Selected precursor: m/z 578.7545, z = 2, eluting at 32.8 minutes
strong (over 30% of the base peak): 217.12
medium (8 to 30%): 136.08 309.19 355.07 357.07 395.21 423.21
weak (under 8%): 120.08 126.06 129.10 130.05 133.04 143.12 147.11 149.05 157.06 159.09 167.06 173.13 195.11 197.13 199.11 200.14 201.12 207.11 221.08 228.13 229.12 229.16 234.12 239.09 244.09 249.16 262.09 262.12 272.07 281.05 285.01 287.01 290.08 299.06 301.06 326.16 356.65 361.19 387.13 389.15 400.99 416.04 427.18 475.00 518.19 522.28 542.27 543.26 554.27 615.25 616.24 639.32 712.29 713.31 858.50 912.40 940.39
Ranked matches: {"VEC(cam)EPPPMPT": 0.99}
PTMs: carbamidomethylation on C3
Formula: C49H77N11O17S2
Calculated monoisotopic mass: 1155.4940 Da
Error: +0.4 ppm
Explained intensity: 51%
Bonds covered: 6 of 9
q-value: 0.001
Termini: one end was not made by the enzyme
Stretches of unproven order: V1-E2, P7-M8, P9-T10
Fragment matches:
133.04  Imm-C(cam)
199.11  y(2)-H2O
201.12  a(2)
217.12  y(2)
229.12  b(2)
326.16  internal PPM
387.13  internal C(cam)EP
389.15  b(3)
423.21  internal PPPM
518.19  b(4)
542.27  y(5)
615.25  b(5)
639.32  y(6)
712.29  b(6)
912.40  a(8)
940.39  b(8)

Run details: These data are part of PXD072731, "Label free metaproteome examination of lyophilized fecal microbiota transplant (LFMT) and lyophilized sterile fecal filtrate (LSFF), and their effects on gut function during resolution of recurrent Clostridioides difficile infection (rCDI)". The sample analysed here came from Homo sapiens. Cleaved with trypsin. The instrument in this experiment was Orbitrap Exploris 480; ions were fragmented by HCD.